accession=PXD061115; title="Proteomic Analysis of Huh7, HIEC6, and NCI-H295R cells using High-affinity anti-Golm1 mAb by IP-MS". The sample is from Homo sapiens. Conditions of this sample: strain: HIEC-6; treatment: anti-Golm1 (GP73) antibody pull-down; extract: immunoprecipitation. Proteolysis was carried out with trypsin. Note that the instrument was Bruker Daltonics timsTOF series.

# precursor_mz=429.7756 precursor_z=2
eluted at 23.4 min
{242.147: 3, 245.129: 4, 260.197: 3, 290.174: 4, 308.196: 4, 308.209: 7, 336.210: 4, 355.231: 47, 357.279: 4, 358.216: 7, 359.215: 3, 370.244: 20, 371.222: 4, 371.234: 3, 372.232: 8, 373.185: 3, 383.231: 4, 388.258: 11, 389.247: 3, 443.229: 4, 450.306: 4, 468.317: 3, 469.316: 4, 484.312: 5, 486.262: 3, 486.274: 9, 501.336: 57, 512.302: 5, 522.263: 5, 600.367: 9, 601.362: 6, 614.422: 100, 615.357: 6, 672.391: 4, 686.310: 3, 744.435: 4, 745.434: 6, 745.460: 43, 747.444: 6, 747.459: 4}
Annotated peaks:
| m/z | ion |
|---|---|
| 245.129 | b2 |
| 260.197 | y2 |
| 355.231 | internal LLQ |
| 358.216 | b3 |
| 370.244 | y3-H2O |
| 371.234 | y3-NH3 |
| 388.258 | y3 |
| 468.317 | internal LLQI |
| 484.312 | y4-NH3 |
| 486.274 | internal MLLQ |
| 501.336 | y4 |
| 614.422 | y5 |
| 745.460 | y6 |
Candidate: LMLLQIK (very high)
Modifications: none; Chemical formula: C40H75N9O9S; Mass error: -4.9 ppm; Cleavages seen: 5 of 6; From protein: Supervillin (SVIL, O95425); Order not fixed by the main ion series: I6-K7